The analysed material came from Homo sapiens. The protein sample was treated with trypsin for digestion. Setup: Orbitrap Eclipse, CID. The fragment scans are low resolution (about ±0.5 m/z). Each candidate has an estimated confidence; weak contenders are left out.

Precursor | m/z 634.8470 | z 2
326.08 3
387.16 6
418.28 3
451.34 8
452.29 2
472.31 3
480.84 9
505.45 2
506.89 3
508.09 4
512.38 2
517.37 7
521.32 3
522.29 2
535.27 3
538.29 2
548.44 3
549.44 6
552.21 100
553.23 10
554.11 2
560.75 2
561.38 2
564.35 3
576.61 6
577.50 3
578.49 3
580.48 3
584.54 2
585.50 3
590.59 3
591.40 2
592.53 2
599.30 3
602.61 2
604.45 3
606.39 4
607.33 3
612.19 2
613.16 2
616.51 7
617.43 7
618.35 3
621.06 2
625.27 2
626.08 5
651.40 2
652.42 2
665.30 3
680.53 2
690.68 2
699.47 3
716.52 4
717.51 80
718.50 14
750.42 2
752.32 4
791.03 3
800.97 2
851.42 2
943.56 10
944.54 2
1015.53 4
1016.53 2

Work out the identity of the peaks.
326.08: y2 +C[Carbamidomethyl]F
552.21: y4 +PE
665.30: y5 +L
752.32: y6 +S
851.42: y7 +V
418.28: b1 +[TMTpro]-I
517.37: b2 +V
604.45: b3 +S
717.51: b4 +L
943.56: b6 +PE
699.47: b4-18
553.23: y4 M+1
718.50: b4 M+1
944.54: b6 M+1

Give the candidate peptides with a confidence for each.
[TMTpro]-IVSLPEC[Carbamidomethyl]F
Certainty: very high

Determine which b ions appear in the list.
b1, b2, b3, b4 and b6.

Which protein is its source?
Omega-amidase NIT2 (NIT2, Q9NQR4), residues 38 to 45.

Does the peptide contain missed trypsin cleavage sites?
There are none.